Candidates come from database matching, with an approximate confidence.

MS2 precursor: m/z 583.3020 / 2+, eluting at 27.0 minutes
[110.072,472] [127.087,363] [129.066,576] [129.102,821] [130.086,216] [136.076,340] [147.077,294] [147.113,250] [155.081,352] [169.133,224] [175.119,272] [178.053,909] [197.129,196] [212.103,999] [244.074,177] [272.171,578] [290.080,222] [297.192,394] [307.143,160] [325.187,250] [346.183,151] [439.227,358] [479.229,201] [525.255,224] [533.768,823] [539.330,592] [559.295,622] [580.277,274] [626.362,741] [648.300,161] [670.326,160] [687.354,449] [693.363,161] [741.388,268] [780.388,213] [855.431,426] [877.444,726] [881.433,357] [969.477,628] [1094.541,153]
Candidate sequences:
1) VPNNDSPAVPR, probability 0.99
Calculated monoisotopic mass: 1164.5887 Da
Error: +0.6 ppm
Explained intensity: 32%
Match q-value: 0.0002
Precursor neutral mass: 1164.589 Da
Matched peaks:
ion	m/z
a2	169.133
y1	175.119
b2	197.129
y2	272.171
y10-NH3++	525.255
y10++	533.768
y5	539.330
y6	626.362
y7	741.388
y8	855.431
y9	969.477
Probable second peptide in the scan: EC(+57.02)PSLTTAC(+57.02)K [z=2] - y1 147.113, b2 290.080, y2 307.143, y4 479.229, y5 580.277, y6 693.363, y7 780.388, y8 877.444

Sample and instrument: Organism: Tenebrio molitor. The study profiles the proteomes of adult yellow mealworm gonads to follow reproductive ageing. Ovaries and testes were taken from one eclosion cohort at 1, 20 and 50 days after eclosion: newly emerged adults, peak oviposition and post-peak. Experimental condition: material: ovary; time: 1 days post-eclosion. The proteins had been digested by trypsin. Acquisition details: instrument Q Exactive HF, fragmentation HCD.